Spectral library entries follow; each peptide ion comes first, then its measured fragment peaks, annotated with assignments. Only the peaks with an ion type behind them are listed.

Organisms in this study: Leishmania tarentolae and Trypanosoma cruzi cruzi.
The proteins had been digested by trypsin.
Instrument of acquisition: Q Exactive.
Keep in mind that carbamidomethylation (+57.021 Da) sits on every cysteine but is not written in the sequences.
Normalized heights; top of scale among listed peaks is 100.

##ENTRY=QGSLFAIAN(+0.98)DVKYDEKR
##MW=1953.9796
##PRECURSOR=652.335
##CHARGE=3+
MZ  Intensity  Annotation
1238.605  47  y10
1167.562  61  y9
1052.538  24  y8
1000.471  18  b10-H2O
937.512  26  y7
885.464  17  y15++
841.941  13  y14++
838.440  33  y6
785.398  26  y13++
711.860  65  y12++
710.341  49  y5
676.347  45  y11++
646.334  76  p-H2O+++
619.804  100  y10++
587.278  16  b6-NH3
586.296  33  b6-H2O
584.287  41  y9++
547.279  16  y4
526.771  39  y8++
516.249  28  b5-NH3
515.266  16  b5-H2O
469.256  26  y7++
432.253  15  y3
419.725  18  y6++
369.174  21  b4-NH3
332.197  17  internal-LFA
303.212  26  y2
255.109  13  b3-H2O
185.127  13  internal-AI
175.119  27  y1
157.133  17  internal-AI-CO
Confidence in the match: 99%

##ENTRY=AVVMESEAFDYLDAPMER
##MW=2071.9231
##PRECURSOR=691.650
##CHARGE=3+
MZ  Intensity  Annotation
1256.557  7  y10
1109.487  13  y9
1079.470  9  b10
994.459  16  y8
831.403  28  y7
817.369  10  b8
799.361  3  b8-H2O
746.339  5  b7
728.320  4  b7-H2O
718.317  100  y6
701.296  3  y6-NH3
700.309  3  y6-H2O
603.291  66  y5
599.287  4  b6-H2O
586.264  4  y5-NH3
532.254  58  y4
530.264  7  b5
515.230  10  y4-NH3
435.198  6  y3
417.164  3  internal-ESEA
401.221  3  b4
392.179  3  internal-DYL
360.157  5  internal-VME
358.141  4  internal-PME
334.140  5  internal-AFD
304.159  3  y2
302.150  3  y5++
288.118  6  internal-SEA
279.096  3  internal-DY
270.180  15  b3
266.631  11  y4++
263.101  6  internal-FD
261.089  6  internal-ME
251.102  7  internal-DY-CO
231.116  4  internal-VM
229.118  4  internal-LD
217.081  7  internal-ES
203.120  5  internal-VM-CO
201.123  3  internal-LD-CO
201.087  4  internal-EA
175.118  12  y1
171.113  23  b2
143.117  20  a2
Confidence in the match: 99%